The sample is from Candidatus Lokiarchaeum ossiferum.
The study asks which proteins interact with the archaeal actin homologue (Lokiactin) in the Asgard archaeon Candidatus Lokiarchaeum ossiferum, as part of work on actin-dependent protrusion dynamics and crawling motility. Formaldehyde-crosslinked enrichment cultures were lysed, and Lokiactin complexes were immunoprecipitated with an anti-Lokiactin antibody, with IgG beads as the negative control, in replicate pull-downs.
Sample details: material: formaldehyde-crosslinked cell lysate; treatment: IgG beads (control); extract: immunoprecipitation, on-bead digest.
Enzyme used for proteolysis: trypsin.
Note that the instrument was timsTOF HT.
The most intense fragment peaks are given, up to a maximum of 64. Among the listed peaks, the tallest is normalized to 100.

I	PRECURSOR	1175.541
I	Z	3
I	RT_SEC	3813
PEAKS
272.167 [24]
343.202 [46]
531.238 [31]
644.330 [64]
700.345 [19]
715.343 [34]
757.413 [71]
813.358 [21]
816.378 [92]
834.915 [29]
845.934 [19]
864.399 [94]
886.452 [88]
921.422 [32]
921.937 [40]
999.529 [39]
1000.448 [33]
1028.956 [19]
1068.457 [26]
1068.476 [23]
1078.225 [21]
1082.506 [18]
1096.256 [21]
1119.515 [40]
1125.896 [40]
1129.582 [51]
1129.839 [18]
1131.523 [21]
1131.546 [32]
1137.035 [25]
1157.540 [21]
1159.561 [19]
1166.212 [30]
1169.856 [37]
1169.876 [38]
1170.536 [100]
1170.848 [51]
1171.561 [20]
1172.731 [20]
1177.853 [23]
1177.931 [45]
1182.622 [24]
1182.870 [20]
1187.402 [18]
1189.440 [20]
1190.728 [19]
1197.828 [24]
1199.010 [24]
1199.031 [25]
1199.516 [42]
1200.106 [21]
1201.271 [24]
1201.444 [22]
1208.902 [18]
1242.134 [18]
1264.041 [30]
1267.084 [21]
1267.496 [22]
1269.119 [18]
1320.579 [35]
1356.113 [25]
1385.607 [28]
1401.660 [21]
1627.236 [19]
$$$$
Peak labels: 272.167 (y2); 343.202 (y3); 531.238 (b5); 644.330 (b6); 700.345 (y12^2); 715.343 (y6); 757.413 (b7); 816.378 (y7); 864.399 (y15^2); 886.452 (b8); 921.422 (y16^2); 999.529 (b9); 1068.476 (y18^2); 1157.540 (y10); 1169.856 (parent-NH3^3); 1199.010 (y20^2); 1199.516 (y20^2 iso1)
Candidate peptides: {"ISNSELLELEC[Carbamidomethyl]TFM[Oxidation]NPC[Carbamidomethyl]ALENQVTEENAPR": "99%"}
Elemental formula: C146H234N40O55S3 | Theoretical neutral mass: 3523.5905 Da | Bonds covered: 15 of 29 | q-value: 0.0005 | Precursor neutral mass: 3523.601 Da